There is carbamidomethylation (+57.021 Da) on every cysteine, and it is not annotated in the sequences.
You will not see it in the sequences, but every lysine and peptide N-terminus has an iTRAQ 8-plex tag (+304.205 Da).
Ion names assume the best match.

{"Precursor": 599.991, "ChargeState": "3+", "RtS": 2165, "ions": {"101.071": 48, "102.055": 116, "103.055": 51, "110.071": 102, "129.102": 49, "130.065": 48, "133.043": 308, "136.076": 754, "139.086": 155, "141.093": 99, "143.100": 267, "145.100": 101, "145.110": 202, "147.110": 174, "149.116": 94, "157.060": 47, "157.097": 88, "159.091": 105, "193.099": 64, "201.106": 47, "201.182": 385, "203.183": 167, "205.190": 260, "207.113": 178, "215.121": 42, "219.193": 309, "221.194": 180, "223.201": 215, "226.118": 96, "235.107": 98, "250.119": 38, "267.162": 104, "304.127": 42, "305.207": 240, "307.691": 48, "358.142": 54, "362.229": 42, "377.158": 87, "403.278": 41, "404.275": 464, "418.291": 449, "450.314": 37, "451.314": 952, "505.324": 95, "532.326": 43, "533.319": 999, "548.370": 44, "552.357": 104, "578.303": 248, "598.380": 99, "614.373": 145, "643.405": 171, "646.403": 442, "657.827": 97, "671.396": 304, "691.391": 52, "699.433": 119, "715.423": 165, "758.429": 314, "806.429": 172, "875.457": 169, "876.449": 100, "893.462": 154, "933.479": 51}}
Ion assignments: y1 451.314, y2 614.373, y2^2 307.691, y3 671.396, y4 758.429, b1 404.275, b2 533.319, b3 646.403, b4 806.429, b5 893.462, b5-H2O 875.457, a2 505.324, int(SF-CO) 207.113, int(SF) 235.107, immonium E 102.055, immonium C(cam) 133.043, immonium Y 136.076
Assignment: VELCSFSGYK (confidence 0.99)
Mods: only the fixed ones | Monoisotopic mass: 1796.9592 Da | Share of listed intensity explained: 50% | Bonds covered: 9 of 9 | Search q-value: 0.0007 | Measured neutral mass: 1796.951 Da | Residues the ladder does not order: none

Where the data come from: Proteins were subjected to digestion with trypsin. Recorded on Q Exactive.